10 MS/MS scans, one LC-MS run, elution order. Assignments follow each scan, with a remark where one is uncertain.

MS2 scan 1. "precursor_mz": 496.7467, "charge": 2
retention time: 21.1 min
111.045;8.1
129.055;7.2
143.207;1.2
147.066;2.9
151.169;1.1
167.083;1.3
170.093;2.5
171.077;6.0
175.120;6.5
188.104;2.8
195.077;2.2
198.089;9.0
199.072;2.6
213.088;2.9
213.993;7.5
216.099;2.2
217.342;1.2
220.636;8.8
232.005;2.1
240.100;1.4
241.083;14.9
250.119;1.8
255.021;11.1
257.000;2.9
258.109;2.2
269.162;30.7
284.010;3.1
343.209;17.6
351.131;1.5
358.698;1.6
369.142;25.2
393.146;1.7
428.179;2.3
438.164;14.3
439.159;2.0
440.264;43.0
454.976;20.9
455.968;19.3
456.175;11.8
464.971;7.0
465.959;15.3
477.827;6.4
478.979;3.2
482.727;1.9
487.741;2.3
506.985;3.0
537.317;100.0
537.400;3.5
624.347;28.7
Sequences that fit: {"(pyro)-QEQSPPPAR": 0.99}
Peak labels: 175.120 is y1+, 188.104 is int QS-CO, 198.089 is int QS-H2O, 213.088 is a2+, 216.099 is int QS, 220.636 is y4++, 240.100 is int EQ-H2O, 241.083 is b2+, 258.109 is int EQ, 269.162 is y5++, 343.209 is y3+, 351.131 is b3-H2O+, 369.142 is b3+, 428.179 is a4+, 438.164 is b4-H2O+, 440.264 is y4+, 456.175 is b4+, 487.741 is precursor-H2O++, 537.317 is y5+, 624.347 is y6+

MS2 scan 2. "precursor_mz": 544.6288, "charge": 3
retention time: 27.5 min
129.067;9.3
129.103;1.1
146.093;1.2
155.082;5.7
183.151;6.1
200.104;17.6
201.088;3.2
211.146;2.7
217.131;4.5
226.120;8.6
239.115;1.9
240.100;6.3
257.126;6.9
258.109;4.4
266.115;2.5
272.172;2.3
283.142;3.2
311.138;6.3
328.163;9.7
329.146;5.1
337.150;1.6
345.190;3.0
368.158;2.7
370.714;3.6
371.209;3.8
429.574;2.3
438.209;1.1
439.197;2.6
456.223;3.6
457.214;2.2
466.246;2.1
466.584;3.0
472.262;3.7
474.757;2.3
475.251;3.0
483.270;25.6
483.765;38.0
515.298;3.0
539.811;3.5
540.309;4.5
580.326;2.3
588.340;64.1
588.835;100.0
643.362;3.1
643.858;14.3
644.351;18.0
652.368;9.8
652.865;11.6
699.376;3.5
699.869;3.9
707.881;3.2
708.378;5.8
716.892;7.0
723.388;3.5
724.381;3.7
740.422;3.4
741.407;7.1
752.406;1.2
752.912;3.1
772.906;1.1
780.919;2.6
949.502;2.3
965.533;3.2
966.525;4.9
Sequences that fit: {"AGAQQPLPQPQ(deam)SRPR": 0.60, "AGAQQPLPQ(deam)PQSRPR": 0.35}
Peak labels for the first candidate: 129.067 is b2+, 183.151 is int PL-CO, 200.104 is b3+, 211.146 is int PL, 226.120 is int QP, 257.126 is int QQ, 272.172 is y2+, 311.138 is b4-NH3+, 328.163 is b4+, 371.209 is y6++, 438.209 is b5-H2O+, 439.197 is b5-NH3+, 456.223 is b5+, 474.757 is y8-H2O++, 475.251 is y8-NH3++, 483.765 is y8++, 515.298 is y4+, 540.309 is y9++, 580.326 is y10-NH3++, 588.835 is y10++, 643.858 is y11-H2O++, 644.351 is y5+, 652.865 is y11++, 707.881 is y12-H2O++, 708.378 is y12-NH3++, 716.892 is y12++, 723.388 is y6-H2O+, 724.381 is y6-NH3+, 741.407 is y6+, 752.406 is y13++, 780.919 is y14++, 949.502 is y8-NH3+, 966.525 is y8+

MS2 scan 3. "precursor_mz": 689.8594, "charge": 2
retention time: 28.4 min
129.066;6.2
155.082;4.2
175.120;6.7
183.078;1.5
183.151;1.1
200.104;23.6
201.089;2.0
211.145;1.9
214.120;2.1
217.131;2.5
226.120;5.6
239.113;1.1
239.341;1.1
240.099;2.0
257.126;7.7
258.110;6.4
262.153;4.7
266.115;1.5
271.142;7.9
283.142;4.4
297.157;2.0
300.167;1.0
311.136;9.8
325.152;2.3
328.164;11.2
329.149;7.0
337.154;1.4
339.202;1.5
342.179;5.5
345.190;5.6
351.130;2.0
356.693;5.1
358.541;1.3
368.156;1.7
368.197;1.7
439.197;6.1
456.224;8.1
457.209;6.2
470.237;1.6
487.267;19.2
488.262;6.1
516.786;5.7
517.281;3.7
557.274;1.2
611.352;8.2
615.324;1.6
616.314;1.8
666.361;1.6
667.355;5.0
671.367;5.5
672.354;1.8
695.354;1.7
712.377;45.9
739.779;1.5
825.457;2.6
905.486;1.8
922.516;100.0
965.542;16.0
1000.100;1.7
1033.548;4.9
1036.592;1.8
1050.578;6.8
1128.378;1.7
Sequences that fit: {"AGAQ(deam)QPLPQPQSR": 0.85, "AGAQQPLPQPQSR via the M+1 peak": 0.15}
Peak labels for the first candidate: 129.066 is b2+, 175.120 is y1+, 183.151 is int PL-CO, 200.104 is b3+, 201.089 is int AQ(deam), 211.145 is int PL, 226.120 is int QP, 258.110 is int Q(deam)Q, 262.153 is y2+, 311.136 is b4-H2O+, 329.149 is b4+, 339.202 is int QPL, 356.693 is y6++, 439.197 is b5-H2O+, 457.209 is b5+, 470.237 is y4-NH3+, 487.267 is y4+, 516.786 is y9-H2O++, 517.281 is y9-NH3++, 615.324 is y5+, 667.355 is b7+, 695.354 is y6-NH3+, 712.377 is y6+, 825.457 is y7+, 905.486 is y8-NH3+, 922.516 is y8+, 1033.548 is y9-NH3+, 1050.578 is y9+

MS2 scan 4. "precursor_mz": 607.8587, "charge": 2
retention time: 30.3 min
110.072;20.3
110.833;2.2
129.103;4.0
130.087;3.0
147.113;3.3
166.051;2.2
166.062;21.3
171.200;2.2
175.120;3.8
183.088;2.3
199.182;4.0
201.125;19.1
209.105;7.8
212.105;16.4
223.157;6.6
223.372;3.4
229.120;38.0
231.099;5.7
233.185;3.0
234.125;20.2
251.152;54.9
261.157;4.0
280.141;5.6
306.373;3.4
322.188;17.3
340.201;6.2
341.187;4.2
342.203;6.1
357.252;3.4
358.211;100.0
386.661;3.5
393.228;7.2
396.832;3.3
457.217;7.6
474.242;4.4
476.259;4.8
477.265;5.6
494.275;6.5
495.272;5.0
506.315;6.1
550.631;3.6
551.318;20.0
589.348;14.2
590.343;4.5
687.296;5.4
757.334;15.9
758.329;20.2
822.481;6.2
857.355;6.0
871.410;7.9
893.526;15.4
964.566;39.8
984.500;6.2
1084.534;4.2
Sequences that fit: {"IHAAITLHPNK": 0.99}
Peak labels: 110.072 is H immonium, 129.103 is y1-H2O+, 130.087 is y1-NH3+, 147.113 is y1+, 209.105 is int HA, 212.105 is int PN, 223.157 is a2+, 251.152 is b2+, 261.157 is y2+, 280.141 is int HAA, 322.188 is b3+, 340.201 is y3-H2O+, 341.187 is y3-NH3+, 358.211 is y3+, 393.228 is b4+, 495.272 is y4+, 506.315 is b5+, 551.318 is y10++, 589.348 is b6-H2O+, 822.481 is y7+, 893.526 is y8+, 964.566 is y9+

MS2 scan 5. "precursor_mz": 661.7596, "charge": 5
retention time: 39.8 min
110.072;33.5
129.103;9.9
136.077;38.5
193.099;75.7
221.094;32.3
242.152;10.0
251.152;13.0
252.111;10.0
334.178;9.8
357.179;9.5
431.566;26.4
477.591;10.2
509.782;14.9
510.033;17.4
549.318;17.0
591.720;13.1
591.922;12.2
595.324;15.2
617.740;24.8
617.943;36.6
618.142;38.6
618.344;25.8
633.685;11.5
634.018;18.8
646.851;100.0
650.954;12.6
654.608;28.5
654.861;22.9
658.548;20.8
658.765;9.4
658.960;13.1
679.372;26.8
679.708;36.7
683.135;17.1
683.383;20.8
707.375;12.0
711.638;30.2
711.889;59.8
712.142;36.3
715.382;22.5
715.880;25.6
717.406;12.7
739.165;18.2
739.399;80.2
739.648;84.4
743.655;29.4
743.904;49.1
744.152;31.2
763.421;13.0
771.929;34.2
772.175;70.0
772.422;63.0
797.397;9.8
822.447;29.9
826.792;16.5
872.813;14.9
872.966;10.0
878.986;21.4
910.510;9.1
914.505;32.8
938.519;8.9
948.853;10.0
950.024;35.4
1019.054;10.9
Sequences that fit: {"GYIQDLHNSKIHAAITLHPNKRPAYQYR": 0.90}
Peak labels: 110.072 is H immonium, 136.077 is Y immonium, 193.099 is a2+, 221.094 is b2+, 334.178 is b3+, 357.179 is int IQD, 431.566 is y10+++, 617.740 is y26^5, 617.943 is y26^5 isotope, 618.142 is y26^5 2nd isotope, 618.344 is y26^5 3rd isotope, 633.685 is y16+++, 634.018 is y16+++ isotope, 646.851 is y10++, 679.372 is y17+++, 679.708 is y17+++ isotope, 715.382 is y11++, 715.880 is y11++ isotope, 771.929 is y12++, 797.397 is y6+, 822.447 is y13++, 826.792 is y21+++, 872.966 is b16-H2O++, 878.986 is y14++, 914.505 is y15++, 938.519 is b17++, 950.024 is y16++

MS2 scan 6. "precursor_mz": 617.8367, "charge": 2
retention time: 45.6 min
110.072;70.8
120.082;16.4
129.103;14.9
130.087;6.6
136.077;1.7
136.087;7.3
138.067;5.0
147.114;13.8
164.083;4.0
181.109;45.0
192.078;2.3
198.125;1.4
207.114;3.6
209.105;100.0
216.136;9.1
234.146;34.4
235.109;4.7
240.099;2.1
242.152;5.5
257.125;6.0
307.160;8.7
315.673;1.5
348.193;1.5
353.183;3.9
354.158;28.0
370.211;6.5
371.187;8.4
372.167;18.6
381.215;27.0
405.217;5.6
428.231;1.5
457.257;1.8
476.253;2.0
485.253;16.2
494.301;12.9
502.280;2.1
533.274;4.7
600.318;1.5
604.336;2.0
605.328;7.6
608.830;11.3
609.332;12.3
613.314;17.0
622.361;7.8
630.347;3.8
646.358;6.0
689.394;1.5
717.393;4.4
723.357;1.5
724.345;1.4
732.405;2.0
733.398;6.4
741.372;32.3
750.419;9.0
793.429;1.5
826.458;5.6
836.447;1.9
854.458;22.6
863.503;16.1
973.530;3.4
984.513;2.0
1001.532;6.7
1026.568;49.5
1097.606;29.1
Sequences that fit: {"HAYLQQLFSK": 0.99}
Peak labels: 110.072 is H immonium, 120.082 is F immonium, 129.103 is y1-H2O+, 130.087 is y1-NH3+, 136.077 is Y immonium, 147.114 is y1+, 181.109 is a2+, 207.114 is int AY-CO, 209.105 is b2+, 216.136 is y2-H2O+, 234.146 is y2+, 235.109 is int AY, 242.152 is int LQ, 257.125 is int QQ, 307.160 is b5++, 348.193 is int AYL, 354.158 is b3-H2O+, 370.211 is int LQQ, 371.187 is b6++, 372.167 is b3+, 381.215 is y3+, 405.217 is int YLQ, 457.257 is a4+, 476.253 is int AYLQ, 485.253 is b4+, 494.301 is y4+, 533.274 is int YLQQ, 605.328 is y5-NH3+, 608.830 is precursor-H2O++, 609.332 is precursor-H2O++ isotope, 613.314 is b5+, 622.361 is y5+, 723.357 is b6-H2O+, 724.345 is b6-NH3+, 732.405 is y6-H2O+, 733.398 is y6-NH3+, 741.372 is b6+, 750.419 is y6+, 826.458 is a7+, 836.447 is b7-H2O+, 854.458 is b7+, 863.503 is y7+, 973.530 is a8+, 1001.532 is b8+, 1026.568 is y8+, 1097.606 is y9+

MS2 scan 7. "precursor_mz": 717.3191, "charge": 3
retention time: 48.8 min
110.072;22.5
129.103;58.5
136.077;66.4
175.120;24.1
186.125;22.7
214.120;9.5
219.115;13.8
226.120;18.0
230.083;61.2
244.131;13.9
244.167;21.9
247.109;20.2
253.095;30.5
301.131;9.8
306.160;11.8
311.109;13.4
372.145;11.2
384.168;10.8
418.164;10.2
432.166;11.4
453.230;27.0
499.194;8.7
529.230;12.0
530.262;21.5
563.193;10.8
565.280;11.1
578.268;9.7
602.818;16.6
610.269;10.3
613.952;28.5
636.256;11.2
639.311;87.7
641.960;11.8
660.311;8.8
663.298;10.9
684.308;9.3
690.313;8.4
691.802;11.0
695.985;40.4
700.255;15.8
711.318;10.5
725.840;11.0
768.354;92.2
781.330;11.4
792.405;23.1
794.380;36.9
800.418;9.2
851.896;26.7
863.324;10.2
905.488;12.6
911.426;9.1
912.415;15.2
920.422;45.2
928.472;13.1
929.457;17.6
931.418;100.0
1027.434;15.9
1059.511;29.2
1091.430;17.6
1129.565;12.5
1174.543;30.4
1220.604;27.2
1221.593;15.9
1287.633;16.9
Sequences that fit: {"YM(ox)HDHYLDKYEWFMR": 0.99}
Peak labels: 110.072 is H immonium, 136.077 is Y immonium, 175.120 is y1+, 244.131 is int DK, 247.109 is b2-CH4SO+, 253.095 is int HD, 301.131 is int HY, 306.160 is y2+, 311.109 is b2+, 384.168 is b3-CH4SO+, 432.166 is b6++, 453.230 is y3+, 499.194 is b4-CH4SO+, 530.262 is y7++, 563.193 is b4+, 610.269 is b9++, 613.952 is y13+++, 636.256 is b5-CH4SO+, 639.311 is y4+, 691.802 is b10++, 695.985 is precursor-CH4SO+++, 700.255 is b5+, 711.318 is precursor-H2O+++, 725.840 is y10++, 768.354 is y5+, 794.380 is y11++, 851.896 is y12++, 863.324 is b6+, 911.426 is y13-H2O++, 920.422 is y13++, 931.418 is y6+, 1027.434 is b8-CH4SO+, 1059.511 is y7+, 1091.430 is b8+, 1174.543 is y8+, 1287.633 is y9+

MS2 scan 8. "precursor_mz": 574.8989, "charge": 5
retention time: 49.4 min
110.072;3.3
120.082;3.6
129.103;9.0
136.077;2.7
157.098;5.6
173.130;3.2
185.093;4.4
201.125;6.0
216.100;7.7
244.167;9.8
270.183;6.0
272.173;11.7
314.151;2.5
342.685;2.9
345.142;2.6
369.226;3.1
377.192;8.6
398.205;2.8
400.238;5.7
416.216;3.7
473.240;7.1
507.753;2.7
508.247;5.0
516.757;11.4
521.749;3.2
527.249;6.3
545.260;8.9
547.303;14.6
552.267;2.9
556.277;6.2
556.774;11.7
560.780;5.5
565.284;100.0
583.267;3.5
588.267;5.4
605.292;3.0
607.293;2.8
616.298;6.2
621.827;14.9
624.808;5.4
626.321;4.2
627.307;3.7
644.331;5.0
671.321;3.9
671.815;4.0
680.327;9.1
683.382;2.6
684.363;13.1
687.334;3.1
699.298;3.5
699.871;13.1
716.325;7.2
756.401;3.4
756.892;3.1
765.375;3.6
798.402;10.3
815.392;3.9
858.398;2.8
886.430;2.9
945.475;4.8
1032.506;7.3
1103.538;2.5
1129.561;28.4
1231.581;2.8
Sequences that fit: {"LSNTEVSKEDQQLGVIPSFNHFQPR": 0.99}
Peak labels: 110.072 is H immonium, 120.082 is F immonium, 129.103 is int GV-CO, 157.098 is int GV, 173.130 is a2+, 185.093 is int PS, 201.125 is b2+, 216.100 is int NT, 270.183 is int LGV, 272.173 is y2+, 342.685 is y5++, 345.142 is int NTE, 377.192 is y9+++, 398.205 is b4-H2O+, 416.216 is b4+, 473.240 is y7++, 507.753 is y8-H2O++, 508.247 is y8-NH3++, 516.757 is y8++, 527.249 is b5-H2O+, 545.260 is b5+, 547.303 is y4+, 552.267 is b10++, 556.277 is y9-H2O++, 556.774 is y9-NH3++, 565.284 is y9++, 583.267 is int PSFNH, 607.293 is b11-H2O++, 616.298 is b11++, 621.827 is y10++, 626.321 is b6-H2O+, 627.307 is b6-NH3+, 644.331 is b6+, 671.321 is b12-H2O++, 671.815 is b12-NH3++, 680.327 is b12++, 684.363 is y5+, 699.871 is y12++, 765.375 is b14++, 798.402 is y6+, 945.475 is y7+, 1032.506 is y8+, 1103.538 is b10+, 1129.561 is y9+, 1231.581 is b11+

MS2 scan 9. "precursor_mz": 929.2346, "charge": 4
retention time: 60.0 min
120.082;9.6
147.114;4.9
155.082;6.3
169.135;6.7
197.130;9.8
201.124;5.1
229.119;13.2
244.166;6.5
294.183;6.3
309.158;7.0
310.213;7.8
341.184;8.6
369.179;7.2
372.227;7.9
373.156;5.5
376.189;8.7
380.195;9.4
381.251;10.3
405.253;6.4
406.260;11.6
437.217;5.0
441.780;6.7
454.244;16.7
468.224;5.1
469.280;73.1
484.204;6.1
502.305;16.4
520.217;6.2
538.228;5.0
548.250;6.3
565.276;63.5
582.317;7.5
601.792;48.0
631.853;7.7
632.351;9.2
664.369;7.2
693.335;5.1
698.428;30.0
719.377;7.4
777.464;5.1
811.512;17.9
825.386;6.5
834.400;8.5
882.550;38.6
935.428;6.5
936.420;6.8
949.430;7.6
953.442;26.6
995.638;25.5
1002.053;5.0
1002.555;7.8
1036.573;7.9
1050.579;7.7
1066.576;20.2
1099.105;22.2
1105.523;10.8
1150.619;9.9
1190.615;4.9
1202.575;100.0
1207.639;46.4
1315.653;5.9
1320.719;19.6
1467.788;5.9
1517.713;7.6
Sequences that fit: {"VEFFSSQQPPNAGQPPPPLPVIALPGVDDSYPPQK": 0.99}
Peak labels: 120.082 is F immonium, 147.114 is y1+, 155.082 is int PG, 169.135 is int PV-CO, 197.130 is int PV, 201.124 is a2+, 229.119 is b2+, 309.158 is int PPN, 310.213 is int LPV, 369.179 is int PGVD, 372.227 is y3+, 376.189 is b3+, 380.195 is int PPNA, 381.251 is int PVIA, 405.253 is int PPPL, 437.217 is int QPPN, 468.224 is int PNAGQ, 469.280 is y4+, 484.204 is int PGVDD, 502.305 is int PPPPL, 565.276 is int PPNAGQ, 601.792 is y11++, 632.351 is y5+, 719.377 is y6+, 825.386 is b7+, 834.400 is y7+, 935.428 is b8-H2O+, 936.420 is b8-NH3+, 949.430 is y8+, 953.442 is b8+, 1002.053 is y19++, 1002.555 is y19++ isotope, 1050.579 is y20++, 1099.105 is y21++, 1105.523 is y10+, 1202.575 is y11+, 1315.653 is y12+, 1517.713 is b14+

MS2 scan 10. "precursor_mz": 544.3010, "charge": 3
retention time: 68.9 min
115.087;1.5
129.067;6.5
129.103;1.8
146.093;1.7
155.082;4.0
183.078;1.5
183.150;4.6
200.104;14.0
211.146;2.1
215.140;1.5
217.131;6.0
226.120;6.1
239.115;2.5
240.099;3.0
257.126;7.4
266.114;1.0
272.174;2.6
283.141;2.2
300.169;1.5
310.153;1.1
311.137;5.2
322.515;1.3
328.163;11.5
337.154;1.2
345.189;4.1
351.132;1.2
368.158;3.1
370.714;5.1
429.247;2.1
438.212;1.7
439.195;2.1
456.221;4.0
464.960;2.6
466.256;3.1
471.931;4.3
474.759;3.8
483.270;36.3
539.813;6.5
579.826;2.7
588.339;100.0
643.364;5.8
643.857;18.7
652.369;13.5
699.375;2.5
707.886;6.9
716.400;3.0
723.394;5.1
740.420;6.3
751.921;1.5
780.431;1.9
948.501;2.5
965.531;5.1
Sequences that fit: {"AGAQQPLPQPQSRPR": 0.99}
Peak labels: 129.067 is b2+, 183.150 is int PL-CO, 200.104 is b3+, 211.146 is int PL, 226.120 is int QP, 257.126 is int QQ, 272.174 is y2+, 300.169 is a4+, 310.153 is b4-H2O+, 311.137 is b4-NH3+, 328.163 is b4+, 370.714 is y6++, 438.212 is b5-H2O+, 439.195 is b5-NH3+, 456.221 is b5+, 474.759 is y8-NH3++, 483.270 is y8++, 539.813 is y9++, 579.826 is y10-NH3++, 588.339 is y10++, 643.364 is y5+, 643.857 is y11-NH3++, 652.369 is y11++, 707.886 is y12-NH3++, 716.400 is y12++, 723.394 is y6-NH3+, 740.420 is y6+, 751.921 is y13++, 780.431 is y14++, 948.501 is y8-NH3+, 965.531 is y8+

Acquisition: The sample was sourced from Homo sapiens. Protease used: trypsin. The fragments were produced by HCD.